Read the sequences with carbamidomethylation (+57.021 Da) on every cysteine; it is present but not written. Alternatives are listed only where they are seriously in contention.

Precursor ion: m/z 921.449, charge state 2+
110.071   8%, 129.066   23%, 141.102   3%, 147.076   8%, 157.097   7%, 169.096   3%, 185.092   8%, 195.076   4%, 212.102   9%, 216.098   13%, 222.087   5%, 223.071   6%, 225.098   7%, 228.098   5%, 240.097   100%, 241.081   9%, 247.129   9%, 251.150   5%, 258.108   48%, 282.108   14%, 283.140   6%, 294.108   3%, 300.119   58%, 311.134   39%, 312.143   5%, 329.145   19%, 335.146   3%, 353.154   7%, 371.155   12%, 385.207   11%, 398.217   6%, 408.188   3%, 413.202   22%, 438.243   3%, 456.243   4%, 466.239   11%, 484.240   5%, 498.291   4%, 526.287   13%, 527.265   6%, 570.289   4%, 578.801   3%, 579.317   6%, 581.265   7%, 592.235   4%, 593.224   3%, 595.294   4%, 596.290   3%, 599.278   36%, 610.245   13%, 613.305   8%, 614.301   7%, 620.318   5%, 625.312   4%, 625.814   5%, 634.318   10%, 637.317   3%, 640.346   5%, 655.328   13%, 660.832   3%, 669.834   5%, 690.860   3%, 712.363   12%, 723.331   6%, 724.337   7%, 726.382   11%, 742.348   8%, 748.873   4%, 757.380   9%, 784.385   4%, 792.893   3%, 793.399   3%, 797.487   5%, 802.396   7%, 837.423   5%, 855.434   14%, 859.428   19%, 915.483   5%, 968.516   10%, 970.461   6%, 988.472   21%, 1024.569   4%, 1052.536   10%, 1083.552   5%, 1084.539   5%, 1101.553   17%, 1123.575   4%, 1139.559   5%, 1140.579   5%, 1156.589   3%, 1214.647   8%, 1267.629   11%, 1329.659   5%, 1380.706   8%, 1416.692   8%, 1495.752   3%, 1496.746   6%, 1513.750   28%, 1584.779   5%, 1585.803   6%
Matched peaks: 110.071 [imm H] | 141.102 [internal-AP-CO] | 157.097 [internal-PS-CO] | 169.096 [internal-AP] | 185.092 [internal-PS] | 216.098 [internal-SQ] | 225.098 [internal-HS] | 240.097 [b2-H2O] | 241.081 [b2-NH3] | 247.129 [y2] | 251.150 [internal-LH] | 258.108 [b2] | 282.108 [internal-PSD-H2O] | 300.119 [internal-PSD] | 311.134 [b3-H2O] | 329.145 [b3] | 335.146 [internal-HSQ-H2O] | 353.154 [internal-HSQ] | 371.155 [internal-APSD] | 398.217 [internal-FLH] | 408.188 [b4-H2O] | 413.202 [internal-PSDL] | 466.239 [internal-LHSQ] | 526.287 [internal-PSDLL] | 581.265 [y5-H2O] | 599.278 [y5] | 610.245 [b6-H2O] | 655.328 [internal-PSDLLE] | 712.363 [y6] | 723.331 [b7-H2O] | 748.873 [y13-NH3++] | 757.380 [y13++] | 784.385 [y14-NH3++] | 792.893 [y14++] | 793.399 [y14++ M+1] | 859.428 [y7] | 970.461 [y8-H2O] | 988.472 [y8] | 1083.552 [y9-H2O] | 1084.539 [y9-NH3] | 1101.553 [y9] | 1214.647 [y10] | 1329.659 [y11] | 1416.692 [y12] | 1495.752 [y13-H2O] | 1513.750 [y13] | 1584.779 [y14]
Matches:
#1 EQAPSDLLEFLHSQID, very high
Modifications: none | Elemental formula: C81H124N20O29 | Calculated monoisotopic mass: 1840.8843 Da | Intensity explained: 67% | Protein: Chondroitin sulfate N-acetylgalactosaminyltransferase 2 (CSGALNACT2, Q8N6G5) | Protein's organism: Homo sapiens | Neutral mass: 1840.883 Da

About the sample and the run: The analysed material came from Homo sapiens. MS/MS fragmentation: HCD.